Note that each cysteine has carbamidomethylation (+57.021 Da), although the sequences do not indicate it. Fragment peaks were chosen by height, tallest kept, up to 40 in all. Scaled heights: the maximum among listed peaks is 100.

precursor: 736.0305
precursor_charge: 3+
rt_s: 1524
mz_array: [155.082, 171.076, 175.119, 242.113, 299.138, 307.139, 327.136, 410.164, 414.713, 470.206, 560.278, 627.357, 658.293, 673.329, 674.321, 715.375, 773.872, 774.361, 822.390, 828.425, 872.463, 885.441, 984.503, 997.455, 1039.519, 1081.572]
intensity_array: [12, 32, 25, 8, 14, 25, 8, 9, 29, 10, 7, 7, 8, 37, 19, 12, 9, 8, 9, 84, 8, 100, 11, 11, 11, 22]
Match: GAP[Oxidation]GKDGEVGPSGPVGP[Oxidation]P[Oxidation]GLAGER
ID confidence: 35%
Precursor neutral mass: 2205.070 Da
Ion assignments: y1 at 175.119, y7 at 715.375, y8 at 828.425, y8^2 at 414.713, y9 at 885.441, y10 at 984.503, y11 at 1081.572, y22^2 at 1039.519, b3 at 242.113, b4 at 299.138, b19-H2O^2 at 822.390, internal GP at 155.082, internal P[Oxidation]G at 171.076

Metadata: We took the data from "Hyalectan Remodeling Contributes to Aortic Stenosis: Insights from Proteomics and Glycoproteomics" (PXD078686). Source species: Homo sapiens. Experimental condition: material: aortic valve leaflet; extract: 4 M guanidine hydrochloride extract (core matrisome), deglycosylated. The protease here was trypsin. MS2 spectra: HCD, acquired on Q Exactive HF.